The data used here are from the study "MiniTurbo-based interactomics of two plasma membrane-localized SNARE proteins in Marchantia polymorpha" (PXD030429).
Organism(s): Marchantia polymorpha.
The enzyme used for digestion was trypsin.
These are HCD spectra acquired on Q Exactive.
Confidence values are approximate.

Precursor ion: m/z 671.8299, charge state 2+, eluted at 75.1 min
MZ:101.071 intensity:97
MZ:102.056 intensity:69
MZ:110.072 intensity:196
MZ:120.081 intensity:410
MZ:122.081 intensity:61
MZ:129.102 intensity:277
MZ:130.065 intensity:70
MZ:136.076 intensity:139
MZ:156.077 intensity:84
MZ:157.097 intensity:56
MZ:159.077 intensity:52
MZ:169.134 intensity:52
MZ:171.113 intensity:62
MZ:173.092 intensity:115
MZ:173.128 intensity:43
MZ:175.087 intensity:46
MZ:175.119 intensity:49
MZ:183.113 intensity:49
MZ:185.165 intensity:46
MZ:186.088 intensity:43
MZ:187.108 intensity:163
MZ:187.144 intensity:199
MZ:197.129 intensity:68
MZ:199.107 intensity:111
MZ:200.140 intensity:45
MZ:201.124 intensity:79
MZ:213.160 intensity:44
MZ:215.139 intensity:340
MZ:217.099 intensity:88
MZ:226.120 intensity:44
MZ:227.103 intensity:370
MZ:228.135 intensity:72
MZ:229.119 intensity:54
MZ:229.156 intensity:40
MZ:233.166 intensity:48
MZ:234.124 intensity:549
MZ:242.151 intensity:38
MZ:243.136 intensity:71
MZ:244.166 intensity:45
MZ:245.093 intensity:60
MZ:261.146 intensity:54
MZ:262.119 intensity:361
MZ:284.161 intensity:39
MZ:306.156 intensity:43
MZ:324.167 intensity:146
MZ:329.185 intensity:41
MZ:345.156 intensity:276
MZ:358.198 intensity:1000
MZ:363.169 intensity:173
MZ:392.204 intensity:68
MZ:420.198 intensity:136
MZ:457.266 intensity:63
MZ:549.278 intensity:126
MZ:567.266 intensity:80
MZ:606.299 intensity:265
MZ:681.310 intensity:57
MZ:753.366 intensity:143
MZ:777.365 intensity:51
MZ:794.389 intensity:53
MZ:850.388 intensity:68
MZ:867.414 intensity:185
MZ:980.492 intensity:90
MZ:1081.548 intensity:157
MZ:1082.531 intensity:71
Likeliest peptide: NFTLNFGPQHPA
Confidence: 99%
Monoisotopic mass: 1341.6466 Da | Mass error: -1.0 ppm | Cleavages seen: 8 of 11 | Organism: Marchantia polymorpha | Measured neutral mass: 1341.645 Da | Cleavage: one end was not made by the enzyme
Fragment ions:
101.07	imm. Q
110.07	imm. H
120.08	imm. F
187.11	y2
187.14	TL-CO internal
197.13	TL-H2O internal
200.14	LN-CO internal
215.14	TL internal
226.12	PQ internal
228.14	LN internal
234.12	a2
245.09	b2-NH3
262.12	b2
306.16	y3-H2O
324.17	y3
329.19	TLN internal
345.16	b3-H2O
363.17	b3
420.20	GPQH internal
549.28	y5
606.30	y6
753.37	y7
777.37	b7-NH3
794.39	b7
850.39	y8-NH3
867.41	y8
980.49	y9
1081.55	y10